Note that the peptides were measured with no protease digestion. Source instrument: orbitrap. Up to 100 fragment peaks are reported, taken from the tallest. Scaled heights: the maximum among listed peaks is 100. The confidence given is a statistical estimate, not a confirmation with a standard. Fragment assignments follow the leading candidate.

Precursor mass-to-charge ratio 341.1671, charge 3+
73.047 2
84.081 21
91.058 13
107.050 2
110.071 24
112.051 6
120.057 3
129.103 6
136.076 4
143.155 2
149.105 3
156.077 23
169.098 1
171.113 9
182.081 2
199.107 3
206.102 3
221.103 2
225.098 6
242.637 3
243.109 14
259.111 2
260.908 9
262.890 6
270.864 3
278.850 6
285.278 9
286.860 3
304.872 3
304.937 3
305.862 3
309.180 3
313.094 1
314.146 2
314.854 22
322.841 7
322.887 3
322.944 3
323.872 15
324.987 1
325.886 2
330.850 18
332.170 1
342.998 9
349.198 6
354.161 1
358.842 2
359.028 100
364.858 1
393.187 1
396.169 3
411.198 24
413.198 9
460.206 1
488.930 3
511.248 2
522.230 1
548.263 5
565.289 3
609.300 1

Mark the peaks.
156.077 → y1 +H
243.109 → y2 +S
314.146 → y3 +A
411.198 → y4 +P
206.102 → y4++
609.300 → y6 +PT
413.198 → b3 +KM[Oxidation]H
225.098 → y2-H2O
393.187 → y4-H2O
259.111 → b2-NH3
349.198 → b3-CH4SO
396.169 → b3-NH3
511.248 → p++
84.081 → imm(K-NH3)
110.071 → imm(H)

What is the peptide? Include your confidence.
KM[Oxidation]HPTPASH [99%]

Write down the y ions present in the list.
y1, y2, y3, y4 and y6.